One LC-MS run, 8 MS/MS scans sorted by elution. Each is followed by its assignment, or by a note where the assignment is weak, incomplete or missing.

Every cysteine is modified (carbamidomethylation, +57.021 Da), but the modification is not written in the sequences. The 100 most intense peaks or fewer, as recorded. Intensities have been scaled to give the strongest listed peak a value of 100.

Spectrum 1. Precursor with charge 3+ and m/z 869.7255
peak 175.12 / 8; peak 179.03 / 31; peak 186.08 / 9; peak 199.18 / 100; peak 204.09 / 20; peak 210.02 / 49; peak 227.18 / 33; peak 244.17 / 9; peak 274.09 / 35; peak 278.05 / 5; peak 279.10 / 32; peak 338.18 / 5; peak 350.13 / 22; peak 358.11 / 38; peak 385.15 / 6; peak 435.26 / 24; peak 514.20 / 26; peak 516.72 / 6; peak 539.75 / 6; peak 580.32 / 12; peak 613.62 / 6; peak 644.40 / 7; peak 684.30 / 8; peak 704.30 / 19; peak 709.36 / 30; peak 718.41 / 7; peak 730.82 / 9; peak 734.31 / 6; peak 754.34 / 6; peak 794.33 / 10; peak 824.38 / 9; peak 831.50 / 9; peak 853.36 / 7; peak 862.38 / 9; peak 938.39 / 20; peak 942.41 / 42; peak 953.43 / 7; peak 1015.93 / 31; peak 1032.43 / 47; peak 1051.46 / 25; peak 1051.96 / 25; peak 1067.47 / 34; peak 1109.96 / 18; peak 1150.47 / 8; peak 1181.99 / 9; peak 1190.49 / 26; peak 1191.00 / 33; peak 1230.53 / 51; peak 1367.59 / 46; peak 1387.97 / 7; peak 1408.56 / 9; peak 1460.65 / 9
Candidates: {"LIYDAFCENLHYNEDEKNYR isolated at M+1": "99%"}
Modifications: only the fixed ones; Chemical formula: C115H164N30O38S; Intensity explained: 57%; Organism: Salmo salar
Peak annotations: 175.12 (y1), 338.18 (y2), 580.32 (y4), 709.36 (y5), 824.38 (y6), 953.43 (y7), 1067.47 (y8), 1230.53 (y9), 1367.59 (y10), 684.30 (y10++), 862.38 (y13++), 942.41 (y14++), 1015.93 (y15++), 1051.46 (y16++), 1190.49 (y18++), 227.18 (b2), 853.36 (y13-H2O++), 1181.99 (y18-NH3++), 199.18 (a2), 279.10 (internal YD), 350.13 (internal YDA), 1051.96 (y16++ iso1), 1191.00 (y18++ iso1)

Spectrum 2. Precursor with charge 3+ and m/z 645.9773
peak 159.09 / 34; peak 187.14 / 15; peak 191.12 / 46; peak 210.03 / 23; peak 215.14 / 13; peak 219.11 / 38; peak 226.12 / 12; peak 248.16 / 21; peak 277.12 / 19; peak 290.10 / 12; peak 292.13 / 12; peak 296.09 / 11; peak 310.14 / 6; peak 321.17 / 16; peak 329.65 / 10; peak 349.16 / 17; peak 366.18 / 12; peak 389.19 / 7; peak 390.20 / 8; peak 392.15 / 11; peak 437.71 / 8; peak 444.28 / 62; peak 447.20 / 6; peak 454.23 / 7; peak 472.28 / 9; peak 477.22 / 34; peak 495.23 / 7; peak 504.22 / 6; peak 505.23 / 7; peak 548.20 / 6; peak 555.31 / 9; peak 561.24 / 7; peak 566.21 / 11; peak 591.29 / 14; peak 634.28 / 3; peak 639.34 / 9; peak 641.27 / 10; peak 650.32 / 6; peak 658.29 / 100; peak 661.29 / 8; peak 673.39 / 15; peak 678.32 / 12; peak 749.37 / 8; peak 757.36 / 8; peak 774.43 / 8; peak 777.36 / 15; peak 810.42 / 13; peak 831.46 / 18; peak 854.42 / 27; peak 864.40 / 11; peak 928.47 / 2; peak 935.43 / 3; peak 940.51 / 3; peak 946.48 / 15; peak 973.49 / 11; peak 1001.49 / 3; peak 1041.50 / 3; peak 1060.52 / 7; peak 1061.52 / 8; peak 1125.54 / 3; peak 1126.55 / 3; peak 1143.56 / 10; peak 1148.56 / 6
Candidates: {"FASPQLDHWPVPGGHQY": "99%"}
Modifications: none; Chemical formula: C91H122N24O24; Precursor mass error: +1.9 ppm; Intensity explained: 45%
Peak annotations: 310.14 (y2), 447.20 (y3), 504.22 (y4), 561.24 (y5), 658.29 (y6), 329.65 (y6++), 757.36 (y7), 854.42 (y8), 219.11 (b2), 292.13 (y2-H2O), 641.27 (y6-NH3), 191.12 (a2), 349.16 (internal PGGH), 454.23 (internal PQLD), 477.22 (internal PGGHQ), 591.29 (internal PQLDH), 777.36 (internal PQLDHW), 159.09 (immonium W)

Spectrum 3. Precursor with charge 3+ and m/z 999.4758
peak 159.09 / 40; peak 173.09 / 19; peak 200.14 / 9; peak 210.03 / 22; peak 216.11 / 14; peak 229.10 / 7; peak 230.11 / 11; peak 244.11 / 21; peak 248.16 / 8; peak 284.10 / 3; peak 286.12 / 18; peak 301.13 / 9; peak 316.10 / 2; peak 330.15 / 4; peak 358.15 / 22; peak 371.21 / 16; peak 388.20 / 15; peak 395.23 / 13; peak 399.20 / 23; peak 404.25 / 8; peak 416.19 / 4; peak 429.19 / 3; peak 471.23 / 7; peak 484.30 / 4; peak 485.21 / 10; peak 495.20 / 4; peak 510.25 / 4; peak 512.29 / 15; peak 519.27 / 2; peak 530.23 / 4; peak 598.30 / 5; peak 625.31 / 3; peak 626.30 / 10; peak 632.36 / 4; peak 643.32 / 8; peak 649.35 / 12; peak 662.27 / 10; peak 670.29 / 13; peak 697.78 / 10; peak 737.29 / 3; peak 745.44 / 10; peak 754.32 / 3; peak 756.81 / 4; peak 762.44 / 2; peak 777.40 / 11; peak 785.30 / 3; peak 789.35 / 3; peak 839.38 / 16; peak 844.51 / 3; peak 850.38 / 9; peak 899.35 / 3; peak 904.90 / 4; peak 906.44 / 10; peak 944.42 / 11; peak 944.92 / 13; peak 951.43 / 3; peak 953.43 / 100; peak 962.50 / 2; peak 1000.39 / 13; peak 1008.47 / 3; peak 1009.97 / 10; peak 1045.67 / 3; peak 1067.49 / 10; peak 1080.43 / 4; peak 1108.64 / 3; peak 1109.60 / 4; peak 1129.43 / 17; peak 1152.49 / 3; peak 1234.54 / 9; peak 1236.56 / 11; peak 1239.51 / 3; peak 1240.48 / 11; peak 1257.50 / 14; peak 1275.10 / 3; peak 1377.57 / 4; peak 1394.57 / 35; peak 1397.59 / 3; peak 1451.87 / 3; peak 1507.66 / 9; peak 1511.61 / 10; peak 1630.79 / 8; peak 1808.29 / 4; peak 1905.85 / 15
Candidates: {"DYGTHYITEATLGGDYEYTVILDKEK isolated at M+2": "90%"}
Modifications: none; Chemical formula: C135H200N30O47; Intensity explained: 6%; Organism: Salmo salar
Peak annotations: 404.25 (y3), 519.27 (y4), 632.36 (y5), 745.44 (y6), 844.51 (y7), 1108.64 (y9), 737.29 (b6), 850.38 (b7), 951.43 (b8), 1234.54 (b11-H2O)

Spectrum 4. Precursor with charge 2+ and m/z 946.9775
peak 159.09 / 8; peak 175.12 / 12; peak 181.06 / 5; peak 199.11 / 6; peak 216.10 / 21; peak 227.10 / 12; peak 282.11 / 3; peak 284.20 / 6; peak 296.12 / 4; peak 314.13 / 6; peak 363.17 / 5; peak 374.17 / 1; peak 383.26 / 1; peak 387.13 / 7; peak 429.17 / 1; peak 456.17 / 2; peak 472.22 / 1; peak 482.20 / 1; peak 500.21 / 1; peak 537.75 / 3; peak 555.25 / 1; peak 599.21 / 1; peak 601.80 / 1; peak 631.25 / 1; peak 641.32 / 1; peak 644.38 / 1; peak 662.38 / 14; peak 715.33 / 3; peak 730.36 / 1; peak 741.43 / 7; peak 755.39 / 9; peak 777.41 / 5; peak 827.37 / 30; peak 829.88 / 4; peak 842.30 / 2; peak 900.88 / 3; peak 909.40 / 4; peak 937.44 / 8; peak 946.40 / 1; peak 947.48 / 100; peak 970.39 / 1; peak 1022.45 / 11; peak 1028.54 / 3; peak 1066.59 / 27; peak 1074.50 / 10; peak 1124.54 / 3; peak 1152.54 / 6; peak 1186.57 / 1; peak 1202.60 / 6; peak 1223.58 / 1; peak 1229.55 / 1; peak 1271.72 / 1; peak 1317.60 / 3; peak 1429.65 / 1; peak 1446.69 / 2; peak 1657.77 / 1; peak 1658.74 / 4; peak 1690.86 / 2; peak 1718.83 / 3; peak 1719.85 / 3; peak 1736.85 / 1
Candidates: no peptide assigned

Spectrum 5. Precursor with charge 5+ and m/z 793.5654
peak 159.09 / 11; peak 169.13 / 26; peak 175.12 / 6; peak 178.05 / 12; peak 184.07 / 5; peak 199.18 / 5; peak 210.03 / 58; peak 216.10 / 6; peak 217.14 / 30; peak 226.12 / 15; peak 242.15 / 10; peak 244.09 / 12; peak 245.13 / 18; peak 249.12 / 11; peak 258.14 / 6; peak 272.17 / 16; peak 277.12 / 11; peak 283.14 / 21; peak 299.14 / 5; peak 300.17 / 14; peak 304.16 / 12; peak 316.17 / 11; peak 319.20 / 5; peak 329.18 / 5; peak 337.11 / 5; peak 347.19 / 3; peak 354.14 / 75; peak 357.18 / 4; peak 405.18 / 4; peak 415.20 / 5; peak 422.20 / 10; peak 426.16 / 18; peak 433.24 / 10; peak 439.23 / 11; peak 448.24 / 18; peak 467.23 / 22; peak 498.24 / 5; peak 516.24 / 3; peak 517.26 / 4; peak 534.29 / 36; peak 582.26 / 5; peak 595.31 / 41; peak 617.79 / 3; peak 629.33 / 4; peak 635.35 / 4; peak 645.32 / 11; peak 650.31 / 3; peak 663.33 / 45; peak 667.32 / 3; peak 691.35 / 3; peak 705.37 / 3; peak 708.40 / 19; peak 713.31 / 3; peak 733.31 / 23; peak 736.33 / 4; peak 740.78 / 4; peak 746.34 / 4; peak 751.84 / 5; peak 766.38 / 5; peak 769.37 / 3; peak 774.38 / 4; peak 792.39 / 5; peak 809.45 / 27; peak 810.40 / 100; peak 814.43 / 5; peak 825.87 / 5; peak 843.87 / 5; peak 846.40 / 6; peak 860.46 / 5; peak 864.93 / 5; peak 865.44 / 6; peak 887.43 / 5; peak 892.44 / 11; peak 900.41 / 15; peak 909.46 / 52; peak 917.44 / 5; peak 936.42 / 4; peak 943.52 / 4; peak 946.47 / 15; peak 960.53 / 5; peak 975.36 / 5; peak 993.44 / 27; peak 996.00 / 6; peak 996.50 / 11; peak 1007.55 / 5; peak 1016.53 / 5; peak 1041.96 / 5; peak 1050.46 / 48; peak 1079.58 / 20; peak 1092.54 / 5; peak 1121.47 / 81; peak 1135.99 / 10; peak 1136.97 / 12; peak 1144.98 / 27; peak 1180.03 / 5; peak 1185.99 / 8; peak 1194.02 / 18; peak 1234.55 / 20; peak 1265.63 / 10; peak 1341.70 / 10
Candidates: {"IWDTIEKHDTGCTAGGGADNMGVFYDAGLVFETNTAK isolated at M+2": "90%"}
Modifications: only the fixed ones; Chemical formula: C172H257N45O59S2; Intensity explained: 46%
Peak annotations: 319.20 (y3), 433.24 (y4), 534.29 (y5), 663.33 (y6), 810.40 (y7), 909.46 (y8), 1079.58 (y10), 1265.63 (y12), 300.17 (b2), 415.20 (b3), 516.24 (b4), 629.33 (b5), 900.41 (b17++), 993.44 (b19++), 1050.46 (b20++), 1194.02 (b23++), 517.26 (y5-NH3), 645.32 (y6-H2O), 892.44 (y8-NH3), 498.24 (b4-H2O), 1041.96 (b20-NH3++), 1135.99 (b22-NH3++), 272.17 (a2), 242.15 (internal AGL), 244.09 (internal GAD), 304.16 (internal GVF), 354.14 (internal HDT), 357.18 (internal DAGL), 426.16 (internal FYD), 467.23 (internal GVFY), 159.09 (immonium W)

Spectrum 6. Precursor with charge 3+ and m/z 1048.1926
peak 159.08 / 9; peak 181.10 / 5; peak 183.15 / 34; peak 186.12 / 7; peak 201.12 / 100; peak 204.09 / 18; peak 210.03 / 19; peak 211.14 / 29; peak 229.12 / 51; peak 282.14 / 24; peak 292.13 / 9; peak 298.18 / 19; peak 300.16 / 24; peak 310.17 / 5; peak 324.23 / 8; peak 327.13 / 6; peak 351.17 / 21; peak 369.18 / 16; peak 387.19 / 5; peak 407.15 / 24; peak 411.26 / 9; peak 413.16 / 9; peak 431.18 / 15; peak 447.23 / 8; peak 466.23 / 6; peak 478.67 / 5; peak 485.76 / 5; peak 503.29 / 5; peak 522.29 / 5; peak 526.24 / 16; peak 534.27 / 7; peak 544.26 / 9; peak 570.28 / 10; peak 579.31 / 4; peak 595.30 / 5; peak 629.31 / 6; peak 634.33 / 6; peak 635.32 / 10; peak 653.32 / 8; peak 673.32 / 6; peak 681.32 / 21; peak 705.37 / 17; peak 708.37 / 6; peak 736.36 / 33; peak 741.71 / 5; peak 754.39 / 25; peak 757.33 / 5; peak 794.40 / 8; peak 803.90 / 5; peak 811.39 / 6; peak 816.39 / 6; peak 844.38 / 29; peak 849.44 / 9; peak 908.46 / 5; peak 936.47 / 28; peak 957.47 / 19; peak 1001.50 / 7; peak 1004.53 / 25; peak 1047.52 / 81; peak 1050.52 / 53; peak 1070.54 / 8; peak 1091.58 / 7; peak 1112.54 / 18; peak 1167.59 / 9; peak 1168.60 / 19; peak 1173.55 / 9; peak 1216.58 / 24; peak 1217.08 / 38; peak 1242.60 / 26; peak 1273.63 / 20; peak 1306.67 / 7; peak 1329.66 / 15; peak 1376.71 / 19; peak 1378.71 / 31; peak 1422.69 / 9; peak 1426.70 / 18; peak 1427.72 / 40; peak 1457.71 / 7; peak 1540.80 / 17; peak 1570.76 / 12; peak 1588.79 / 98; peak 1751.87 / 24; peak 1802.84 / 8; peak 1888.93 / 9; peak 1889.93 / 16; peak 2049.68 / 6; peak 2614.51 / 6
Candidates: unidentified

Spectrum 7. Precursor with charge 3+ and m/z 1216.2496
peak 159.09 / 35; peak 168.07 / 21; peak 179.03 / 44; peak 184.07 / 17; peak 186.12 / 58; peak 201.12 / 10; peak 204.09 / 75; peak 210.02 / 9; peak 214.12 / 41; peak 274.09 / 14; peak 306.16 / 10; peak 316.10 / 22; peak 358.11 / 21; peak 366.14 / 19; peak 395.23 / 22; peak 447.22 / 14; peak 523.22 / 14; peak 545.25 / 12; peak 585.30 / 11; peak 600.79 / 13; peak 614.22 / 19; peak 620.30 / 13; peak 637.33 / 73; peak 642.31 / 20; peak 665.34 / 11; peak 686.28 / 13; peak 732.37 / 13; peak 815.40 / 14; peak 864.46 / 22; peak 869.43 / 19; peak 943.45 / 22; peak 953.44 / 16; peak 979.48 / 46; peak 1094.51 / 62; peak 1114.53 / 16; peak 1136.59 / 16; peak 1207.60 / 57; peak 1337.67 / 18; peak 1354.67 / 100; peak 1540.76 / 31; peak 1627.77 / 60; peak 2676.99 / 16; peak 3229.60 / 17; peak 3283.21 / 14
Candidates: {"NVNKEFHM(ox)LATVFDENLSWFLDDNINQFTK isolated at M+1": "98%"}
Modifications: oxidation on M8; Chemical formula: C165H241N41O51S; Intensity explained: 60%; Organism: Salmo salar
Peak annotations: 395.23 (y3), 637.33 (y5), 864.46 (y7), 979.48 (y8), 1094.51 (y9), 1207.60 (y10), 1354.67 (y11), 1627.77 (y13), 214.12 (b2), 585.30 (b5), 732.37 (b6), 869.43 (b7), 600.79 (b10++), 953.44 (b16++), 620.30 (y5-NH3), 1136.59 (b10-CH4SO), 642.31 (b11-H2O++), 186.12 (a2), 201.12 (internal TV), 545.25 (internal FHM(ox)L), 159.09 (immonium W)

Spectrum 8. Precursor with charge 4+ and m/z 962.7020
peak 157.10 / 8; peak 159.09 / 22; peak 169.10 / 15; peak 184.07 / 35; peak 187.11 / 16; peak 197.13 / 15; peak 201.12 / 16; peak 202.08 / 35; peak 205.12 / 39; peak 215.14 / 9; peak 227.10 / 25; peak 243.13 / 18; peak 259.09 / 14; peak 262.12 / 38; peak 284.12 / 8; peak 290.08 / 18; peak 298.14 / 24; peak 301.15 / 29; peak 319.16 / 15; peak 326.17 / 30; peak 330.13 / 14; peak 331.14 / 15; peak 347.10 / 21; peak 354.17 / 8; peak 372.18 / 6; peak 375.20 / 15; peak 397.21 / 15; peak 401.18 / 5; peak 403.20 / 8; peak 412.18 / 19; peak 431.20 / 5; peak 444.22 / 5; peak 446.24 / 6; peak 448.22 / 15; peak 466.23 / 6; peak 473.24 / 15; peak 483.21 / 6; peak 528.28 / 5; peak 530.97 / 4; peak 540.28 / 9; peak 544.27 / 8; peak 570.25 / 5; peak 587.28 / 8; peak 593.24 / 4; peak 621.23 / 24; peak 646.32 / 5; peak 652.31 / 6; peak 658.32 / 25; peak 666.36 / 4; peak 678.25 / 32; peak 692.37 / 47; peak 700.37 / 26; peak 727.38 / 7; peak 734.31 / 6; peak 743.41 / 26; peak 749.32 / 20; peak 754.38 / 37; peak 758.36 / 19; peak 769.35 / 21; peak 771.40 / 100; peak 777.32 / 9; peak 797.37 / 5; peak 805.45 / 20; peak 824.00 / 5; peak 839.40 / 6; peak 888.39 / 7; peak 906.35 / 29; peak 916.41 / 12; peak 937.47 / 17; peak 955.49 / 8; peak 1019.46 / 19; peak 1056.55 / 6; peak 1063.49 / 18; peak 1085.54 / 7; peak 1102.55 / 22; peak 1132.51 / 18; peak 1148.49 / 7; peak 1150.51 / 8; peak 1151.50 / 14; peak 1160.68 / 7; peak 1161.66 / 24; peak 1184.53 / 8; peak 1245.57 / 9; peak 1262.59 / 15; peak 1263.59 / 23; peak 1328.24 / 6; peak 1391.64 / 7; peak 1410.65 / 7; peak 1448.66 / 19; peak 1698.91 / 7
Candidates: {"APEVFNLPSFCEGVELEEAPEGQKNDFFSLFNSV isolated at M+1": "85%"}
Modifications: only the fixed ones; Chemical formula: C174H252N40O57S; Intensity explained: 50%; Organism: Salmo salar
Peak annotations: 205.12 (y2), 319.16 (y3), 466.23 (y4), 666.36 (y6), 169.10 (b2), 298.14 (b3), 397.21 (b4), 544.27 (b5), 658.32 (b6), 771.40 (b7), 955.49 (b9), 1102.55 (b10), 1262.59 (b11), 1391.64 (b12), 1448.66 (b13), 187.11 (y2-H2O), 301.15 (y3-H2O), 448.22 (y4-H2O), 754.38 (b7-NH3), 937.47 (b9-H2O), 1085.54 (b10-NH3), 1245.57 (b11-NH3), 743.41 (a7), 284.12 (internal PEG), 326.17 (internal PEV), 330.13 (internal EEA), 347.10 (internal CEG), 354.17 (internal ELE-H2O), 372.18 (internal ELE), 375.20 (internal FNL), 412.18 (internal PEGQ), 473.24 (internal PEVF), 540.28 (internal PEGQK), 587.28 (internal PEVFN), 621.23 (internal PSFCE), 678.25 (internal PSFCEG), 1263.59 (b11 iso1)

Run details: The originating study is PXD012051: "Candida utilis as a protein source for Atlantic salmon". Sample species: Salmo salar. Proteins were subjected to digestion with trypsin. Instrument for these spectra: Q Exactive.